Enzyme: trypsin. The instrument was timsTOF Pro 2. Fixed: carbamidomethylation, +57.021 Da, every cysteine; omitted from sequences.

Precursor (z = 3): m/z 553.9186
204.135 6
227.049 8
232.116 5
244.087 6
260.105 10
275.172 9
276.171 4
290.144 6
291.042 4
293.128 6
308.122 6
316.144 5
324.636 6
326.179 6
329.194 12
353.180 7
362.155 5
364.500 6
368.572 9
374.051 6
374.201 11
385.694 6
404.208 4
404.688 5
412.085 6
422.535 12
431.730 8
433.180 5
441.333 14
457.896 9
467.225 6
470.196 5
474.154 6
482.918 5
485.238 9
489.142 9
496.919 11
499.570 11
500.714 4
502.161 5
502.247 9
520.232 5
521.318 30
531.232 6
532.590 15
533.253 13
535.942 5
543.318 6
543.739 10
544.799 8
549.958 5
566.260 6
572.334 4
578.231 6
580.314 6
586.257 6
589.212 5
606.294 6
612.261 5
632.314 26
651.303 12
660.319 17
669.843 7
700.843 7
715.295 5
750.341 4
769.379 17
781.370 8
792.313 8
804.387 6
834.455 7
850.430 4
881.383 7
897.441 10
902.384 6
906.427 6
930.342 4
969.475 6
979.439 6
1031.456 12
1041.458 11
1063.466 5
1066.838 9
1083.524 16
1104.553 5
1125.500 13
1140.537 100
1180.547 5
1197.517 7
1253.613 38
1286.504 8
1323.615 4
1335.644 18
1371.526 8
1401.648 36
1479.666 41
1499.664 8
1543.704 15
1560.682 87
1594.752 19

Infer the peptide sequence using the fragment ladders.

Neutral mass 1658.734 Da (precursor m/z 553.9186, 3+).

y series, read from the C-terminus, starting from water plus a proton (19.018):
y2 204.135: +185.117 = maybe G + K; order not shown
y3 275.172: +71.037 = A
y4 404.208: +129.036 = E
y5 533.253: +129.045 = E
y6 632.314: +99.061 = V
y7 769.379: +137.065 = H
y8 897.441: +128.062 = Q
y ion 1083.524: +186.083 = maybe W, or A + D, or E + G, or S + V; order not shown
y ion 1140.537: +57.013 = G
y ion 1253.613: +113.076 = L/I
y ion 1560.682: +307.069 = maybe C(+57.02) + M(+15.99); order not shown
From the final y ion to the whole peptide (MH+): 99.06 = V

Here is the b series, read from the N-terminus and starting from a proton (1.007):
b2 260.105: +259.098 = maybe C(+57.02) + V, or M + Q; order not shown
b4 520.232: +260.127 = maybe L/I + M(+15.99), or P + Y; order not shown

b 260.105 plus y 1560.682 differs from the neutral mass plus two protons by 160.04 = C(+57.02)
b 260.105 plus y 1253.613 differs from the neutral mass plus two protons by 147.03 = M(+15.99)

Sequence with mass gaps: VCM[Oxidation]LG{186.083}QHVEEA{185.117}. Mass does not tell L from I, so L stands for either.

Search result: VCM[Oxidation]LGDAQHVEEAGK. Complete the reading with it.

DA weighs 186.064, for the gap of 186.083.
GK weighs 185.116, for the gap of 185.117.
Peptide mass: 1658.739 Da (calculated).

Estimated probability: 0.98
Labelled peaks: [(1140.54, "y11"), (1560.68, "y14"), (1253.61, "y12"), (632.31, "y6"), (769.38, "y7"), (1083.52, "y10"), (532.59, "precursor-CH4SO 3+"), (533.25, "y5"), (897.44, "y8"), (260.11, "b2"), (275.17, "y3"), (204.14, "y2"), (520.23, "b4"), (232.12, "a2"), (404.21, "y4")]